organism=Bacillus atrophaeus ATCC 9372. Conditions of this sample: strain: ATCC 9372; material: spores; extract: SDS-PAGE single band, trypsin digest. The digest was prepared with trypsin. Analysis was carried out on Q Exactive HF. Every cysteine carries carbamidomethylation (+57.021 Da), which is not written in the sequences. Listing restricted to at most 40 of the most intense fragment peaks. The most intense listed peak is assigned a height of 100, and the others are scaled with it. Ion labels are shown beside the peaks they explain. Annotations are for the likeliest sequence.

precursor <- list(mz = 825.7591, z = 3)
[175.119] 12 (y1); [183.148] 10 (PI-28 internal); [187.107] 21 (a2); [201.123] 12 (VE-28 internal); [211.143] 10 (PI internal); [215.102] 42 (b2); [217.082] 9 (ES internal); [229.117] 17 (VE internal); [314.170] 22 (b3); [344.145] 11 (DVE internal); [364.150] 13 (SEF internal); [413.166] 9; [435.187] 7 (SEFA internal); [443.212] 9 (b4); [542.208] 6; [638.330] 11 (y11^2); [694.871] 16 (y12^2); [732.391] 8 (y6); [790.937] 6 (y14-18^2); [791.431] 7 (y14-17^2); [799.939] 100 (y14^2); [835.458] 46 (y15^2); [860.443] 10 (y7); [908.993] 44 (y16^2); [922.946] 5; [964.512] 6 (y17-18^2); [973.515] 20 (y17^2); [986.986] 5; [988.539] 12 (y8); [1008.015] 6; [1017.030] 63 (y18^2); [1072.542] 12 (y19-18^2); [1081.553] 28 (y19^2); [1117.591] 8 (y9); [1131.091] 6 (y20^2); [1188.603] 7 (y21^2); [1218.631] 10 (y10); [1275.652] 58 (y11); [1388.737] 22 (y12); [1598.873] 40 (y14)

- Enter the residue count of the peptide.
  22 residues in total.

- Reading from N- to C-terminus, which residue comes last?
  That is arginine (R).

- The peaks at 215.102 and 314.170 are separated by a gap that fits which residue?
  It works out to 99.068, which fits valine (V) (residue mass 99.068).

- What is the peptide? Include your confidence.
  VDVESEFAPIIGTEKQSEELVR - confident

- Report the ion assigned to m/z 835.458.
  The ion observed at m/z 835.458 is y15^2. It represents the last 15 residues (APIIGTEKQSEELVR), charge 2+.